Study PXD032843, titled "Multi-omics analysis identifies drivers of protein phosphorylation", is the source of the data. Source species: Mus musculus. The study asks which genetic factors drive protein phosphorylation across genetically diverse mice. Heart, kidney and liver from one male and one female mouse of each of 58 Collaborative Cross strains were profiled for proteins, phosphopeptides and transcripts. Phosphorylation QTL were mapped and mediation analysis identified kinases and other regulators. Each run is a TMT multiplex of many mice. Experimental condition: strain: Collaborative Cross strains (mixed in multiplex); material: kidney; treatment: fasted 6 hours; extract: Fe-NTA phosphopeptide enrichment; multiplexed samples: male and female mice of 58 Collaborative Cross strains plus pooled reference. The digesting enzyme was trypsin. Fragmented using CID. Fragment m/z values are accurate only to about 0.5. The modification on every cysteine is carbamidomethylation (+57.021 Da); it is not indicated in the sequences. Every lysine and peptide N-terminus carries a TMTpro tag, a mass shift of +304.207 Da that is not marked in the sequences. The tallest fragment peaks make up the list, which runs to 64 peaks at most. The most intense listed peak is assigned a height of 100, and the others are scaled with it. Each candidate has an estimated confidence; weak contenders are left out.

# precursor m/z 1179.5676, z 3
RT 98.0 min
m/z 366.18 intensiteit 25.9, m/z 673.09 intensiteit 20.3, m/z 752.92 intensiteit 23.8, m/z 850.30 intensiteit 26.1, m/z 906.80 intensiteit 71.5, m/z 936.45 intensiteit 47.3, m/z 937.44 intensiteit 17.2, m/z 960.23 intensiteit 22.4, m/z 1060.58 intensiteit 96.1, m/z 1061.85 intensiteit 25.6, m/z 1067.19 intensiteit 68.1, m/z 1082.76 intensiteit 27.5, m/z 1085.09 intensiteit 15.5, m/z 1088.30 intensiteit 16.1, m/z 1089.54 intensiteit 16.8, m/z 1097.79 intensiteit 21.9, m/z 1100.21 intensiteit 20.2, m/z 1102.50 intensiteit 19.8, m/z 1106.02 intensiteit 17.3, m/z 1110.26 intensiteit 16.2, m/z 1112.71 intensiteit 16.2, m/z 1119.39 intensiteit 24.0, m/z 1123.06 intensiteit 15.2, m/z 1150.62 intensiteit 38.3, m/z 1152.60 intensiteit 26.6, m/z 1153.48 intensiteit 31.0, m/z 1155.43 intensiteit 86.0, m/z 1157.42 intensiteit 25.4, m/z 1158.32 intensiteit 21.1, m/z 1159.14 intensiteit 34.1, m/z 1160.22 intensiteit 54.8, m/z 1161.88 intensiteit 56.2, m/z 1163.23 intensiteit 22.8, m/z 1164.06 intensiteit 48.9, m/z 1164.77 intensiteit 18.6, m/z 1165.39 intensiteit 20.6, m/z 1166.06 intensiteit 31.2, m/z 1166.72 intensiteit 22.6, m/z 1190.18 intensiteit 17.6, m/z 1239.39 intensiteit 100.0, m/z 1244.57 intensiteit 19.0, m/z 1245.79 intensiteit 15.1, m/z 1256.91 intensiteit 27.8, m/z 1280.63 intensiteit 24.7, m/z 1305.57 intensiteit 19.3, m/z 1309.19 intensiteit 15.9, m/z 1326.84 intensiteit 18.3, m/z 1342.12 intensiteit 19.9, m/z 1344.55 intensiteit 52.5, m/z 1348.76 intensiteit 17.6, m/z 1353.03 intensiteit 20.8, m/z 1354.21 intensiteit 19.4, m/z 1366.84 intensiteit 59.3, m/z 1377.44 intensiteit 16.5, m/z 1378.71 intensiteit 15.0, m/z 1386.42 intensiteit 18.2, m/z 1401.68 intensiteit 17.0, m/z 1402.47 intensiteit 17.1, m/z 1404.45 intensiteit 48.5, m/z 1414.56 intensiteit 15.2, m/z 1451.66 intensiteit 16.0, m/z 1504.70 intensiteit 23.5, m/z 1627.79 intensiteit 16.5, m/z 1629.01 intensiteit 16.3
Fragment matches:
- y5, 936.45
- y10, 1504.70
- y10^2+, 752.92
- y13^2+ +PPL, 906.80
- y16^2+ +PGS(+79.97), 1067.19
- y19^2+ +PSC, 1239.39
- y21^2+ +PL, 1344.55
- b5, 850.30
- b7 +PL, 1060.58
- b8 +P, 1157.42
- b9 +S, 1244.57
- b10 +C, 1404.45
- b15^2+, 960.23
- b18^2+ +LPD, 1123.06
- b24-H3PO4^2+, 1414.56
- y19-H3PO4^2+ or y18^2+, 1190.18
- y5 iso1, 937.44
- b8 iso1, 1158.32
Suggested sequence: AEESEPLPSCPGS(+79.97)PPLPDDLQPLDCK
Certainty: 90%
Modifications: phosphorylation on S13
Monoisotopic mass: 3535.6749 Da
Mass error: +1.7 ppm
Explained intensity: 38%
Bond coverage: 10 of 25
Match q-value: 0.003
Measured neutral mass: 3535.681 Da
Order taken from the database: A1-E5, P6-L7, P11-S13, P17-D18, D19-Q21, P22-K26